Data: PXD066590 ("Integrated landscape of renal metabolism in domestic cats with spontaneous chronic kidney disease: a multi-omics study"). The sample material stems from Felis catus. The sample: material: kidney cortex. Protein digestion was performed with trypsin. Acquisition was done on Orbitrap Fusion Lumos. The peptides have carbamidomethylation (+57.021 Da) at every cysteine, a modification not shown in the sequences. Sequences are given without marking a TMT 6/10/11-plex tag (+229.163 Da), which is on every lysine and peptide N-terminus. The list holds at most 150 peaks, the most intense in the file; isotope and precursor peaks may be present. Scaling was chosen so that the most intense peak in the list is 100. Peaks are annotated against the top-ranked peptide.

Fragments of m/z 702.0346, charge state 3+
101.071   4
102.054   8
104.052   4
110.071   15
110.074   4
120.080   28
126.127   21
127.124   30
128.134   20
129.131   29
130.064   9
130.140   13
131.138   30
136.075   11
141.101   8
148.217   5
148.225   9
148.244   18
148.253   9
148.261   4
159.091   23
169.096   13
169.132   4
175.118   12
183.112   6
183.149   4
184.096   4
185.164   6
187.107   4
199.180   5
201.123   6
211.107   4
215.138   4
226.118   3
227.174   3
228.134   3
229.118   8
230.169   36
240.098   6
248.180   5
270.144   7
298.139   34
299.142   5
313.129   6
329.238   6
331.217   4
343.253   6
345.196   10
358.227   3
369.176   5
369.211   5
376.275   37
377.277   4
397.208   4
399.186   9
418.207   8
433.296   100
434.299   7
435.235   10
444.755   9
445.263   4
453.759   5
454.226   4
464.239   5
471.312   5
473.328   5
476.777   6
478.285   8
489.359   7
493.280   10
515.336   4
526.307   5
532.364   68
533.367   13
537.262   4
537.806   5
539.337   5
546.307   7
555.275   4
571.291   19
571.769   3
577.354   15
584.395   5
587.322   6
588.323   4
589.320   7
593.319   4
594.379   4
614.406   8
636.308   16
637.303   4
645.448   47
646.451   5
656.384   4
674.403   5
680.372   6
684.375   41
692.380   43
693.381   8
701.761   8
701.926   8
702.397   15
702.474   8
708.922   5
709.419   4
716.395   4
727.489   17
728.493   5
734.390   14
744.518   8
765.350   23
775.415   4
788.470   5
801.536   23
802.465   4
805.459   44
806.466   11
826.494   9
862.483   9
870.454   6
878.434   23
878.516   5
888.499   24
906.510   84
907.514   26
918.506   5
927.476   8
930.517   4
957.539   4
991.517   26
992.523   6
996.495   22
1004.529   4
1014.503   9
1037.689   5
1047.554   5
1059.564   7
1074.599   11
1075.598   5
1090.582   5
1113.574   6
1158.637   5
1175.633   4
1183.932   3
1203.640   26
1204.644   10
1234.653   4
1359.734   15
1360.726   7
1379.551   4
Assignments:
102.054	imm(E)
126.127	tag reporter
127.124	tag reporter
128.134	tag reporter
129.131	tag reporter
130.140	tag reporter
131.138	tag reporter
136.075	imm(Y)
159.091	imm(W)
175.118	y1+
230.169	whole tag
345.196	b1+
418.207	y3-NH3+
435.235	y3+
571.291	b3+
636.308	y5+
656.384	a4+
684.375	b4+
765.350	y6+
870.454	b5+
878.434	y7+
927.476	b6+
991.517	y8+
992.523	y8+ M+1
996.495	b7-H2O+
1014.503	b7+
1090.582	y9+
1113.574	b8+
Proposed peptides:
1. DPELWGSVLLESNPYR | confident
Calculated mass: 2103.0840 Da; Cleavages seen: 12 of 15; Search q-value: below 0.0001; Source protein: Clathrin heavy chain (CLTC, A0ABI7Z5T9); Protein positions: 952-967; Taxon: Felis catus; Residues the ladder does not order: P2-E3, S12-N13, P14-Y15